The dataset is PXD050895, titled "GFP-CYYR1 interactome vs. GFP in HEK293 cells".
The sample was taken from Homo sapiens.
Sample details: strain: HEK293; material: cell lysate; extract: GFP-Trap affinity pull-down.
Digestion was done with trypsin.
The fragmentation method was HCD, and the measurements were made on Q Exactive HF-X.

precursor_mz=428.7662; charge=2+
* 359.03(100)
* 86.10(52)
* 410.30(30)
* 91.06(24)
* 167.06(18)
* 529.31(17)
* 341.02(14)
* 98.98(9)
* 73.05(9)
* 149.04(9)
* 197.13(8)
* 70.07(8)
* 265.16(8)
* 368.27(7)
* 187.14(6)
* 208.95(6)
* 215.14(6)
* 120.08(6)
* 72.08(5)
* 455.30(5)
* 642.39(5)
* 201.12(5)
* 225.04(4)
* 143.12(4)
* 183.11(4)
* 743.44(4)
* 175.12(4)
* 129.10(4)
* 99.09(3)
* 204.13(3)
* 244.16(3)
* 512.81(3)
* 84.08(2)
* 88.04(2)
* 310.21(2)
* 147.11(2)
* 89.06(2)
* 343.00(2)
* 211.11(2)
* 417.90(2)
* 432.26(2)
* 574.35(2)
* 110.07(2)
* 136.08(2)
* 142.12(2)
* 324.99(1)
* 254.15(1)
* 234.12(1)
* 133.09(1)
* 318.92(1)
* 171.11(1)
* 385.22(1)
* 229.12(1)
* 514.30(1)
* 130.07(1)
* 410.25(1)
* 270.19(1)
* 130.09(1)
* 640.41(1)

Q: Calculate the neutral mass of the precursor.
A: 855.518 Da, obtained as 2 × (m/z − 1.00728).

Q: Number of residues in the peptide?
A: Number of residues: 8.

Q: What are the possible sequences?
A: ITLPSIGR
Reliability: secure, 99%

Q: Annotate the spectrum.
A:
175.12 → y(1)
432.26 → y(4)
529.31 → y(5)
265.16 → y(5)(2+)
642.39 → y(6)
743.44 → y(7)
215.14 → b(2)
197.13 → b(2)-H2O
310.21 → b(3)-H2O
187.14 → a(2)
70.07 → immonium P
86.10 → immonium L/I